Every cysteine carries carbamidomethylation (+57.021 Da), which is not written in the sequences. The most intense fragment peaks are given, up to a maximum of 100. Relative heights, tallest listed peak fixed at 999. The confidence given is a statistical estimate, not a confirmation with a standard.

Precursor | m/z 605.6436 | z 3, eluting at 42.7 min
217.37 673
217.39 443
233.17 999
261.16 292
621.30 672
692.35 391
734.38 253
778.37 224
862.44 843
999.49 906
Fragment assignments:
621.30,y6
734.38,y7
862.44,y8
999.49,y9
692.35,y13^2+
261.16,b2
233.17,a2
Rank 1: IFGNPSSLHQLGSQSSR (highly likely)
PTMs: none
Theoretical neutral mass: 1813.9071 Da
Error: +1.0 ppm
Intensity explained: 76%
Bond coverage: 6 of 16
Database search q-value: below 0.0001
Organism: Streptococcus mutans
Precursor neutral mass: 1813.909 Da
Order not fixed by the main ion series: I1-F2, G3-N4, P5-L8, G12-R17

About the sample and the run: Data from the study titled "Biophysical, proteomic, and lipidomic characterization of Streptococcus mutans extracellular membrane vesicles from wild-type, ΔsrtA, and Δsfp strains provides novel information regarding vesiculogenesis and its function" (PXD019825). The sample comes from Streptococcus mutans serotype C. Recorded for this sample: material: cytoplasmic membrane; medium: Terleckyj defined medium; genotype: sfp deletion. Protease for the digest: trypsin. Acquired on Q Exactive HF.